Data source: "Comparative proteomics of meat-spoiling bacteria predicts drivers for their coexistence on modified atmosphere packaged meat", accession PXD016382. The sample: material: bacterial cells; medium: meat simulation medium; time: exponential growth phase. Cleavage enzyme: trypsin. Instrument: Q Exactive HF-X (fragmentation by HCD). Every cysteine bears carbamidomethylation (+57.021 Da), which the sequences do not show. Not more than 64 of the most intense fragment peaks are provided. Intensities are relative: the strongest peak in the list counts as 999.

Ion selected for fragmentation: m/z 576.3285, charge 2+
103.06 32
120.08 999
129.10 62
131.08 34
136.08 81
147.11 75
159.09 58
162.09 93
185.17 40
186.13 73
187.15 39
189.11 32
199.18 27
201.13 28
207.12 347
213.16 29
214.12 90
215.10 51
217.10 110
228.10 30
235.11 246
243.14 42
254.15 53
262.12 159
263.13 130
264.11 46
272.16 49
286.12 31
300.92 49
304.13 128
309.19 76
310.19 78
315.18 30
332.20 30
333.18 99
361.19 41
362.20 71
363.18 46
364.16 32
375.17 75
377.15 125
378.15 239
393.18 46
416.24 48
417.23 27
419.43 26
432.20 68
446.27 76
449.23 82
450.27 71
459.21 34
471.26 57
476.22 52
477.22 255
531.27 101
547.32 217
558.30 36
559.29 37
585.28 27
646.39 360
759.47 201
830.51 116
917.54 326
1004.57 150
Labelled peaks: 147.11 [y(1) +K], 333.18 [y(3) +GE], 446.27 [y(4) +L], 547.32 [y(5) +T], 646.39 [y(6) +V], 759.47 [y(7) +I], 830.51 [y(8) +A], 917.54 [y(9) +S], 1004.57 [y(10) +S], 235.11 [b(2) +FS], 393.18 [b(4) +SA], 129.10 [y(1)-H2O], 450.27 [y(9)-H2O^2], 217.10 [b(2)-H2O], 304.13 [b(3)-H2O], 375.17 [b(4)-H2O], 207.12 [a(2)], 185.17 [int IV-CO], 201.13 [int VT], 213.16 [int IV], 254.15 [int SAI-H2O], 272.16 [int SAI], 120.08 [immonium F]
Candidates:
1. FSSAIVTLGEK (99%)
Mods: none
Calculated monoisotopic mass: 1150.6234 Da
Intensity explained: 59%
Bonds covered: 9 of 10
Species: Brochothrix thermosphacta
Observed mass: 1150.642 Da
Residues the ladder does not order: G9-E10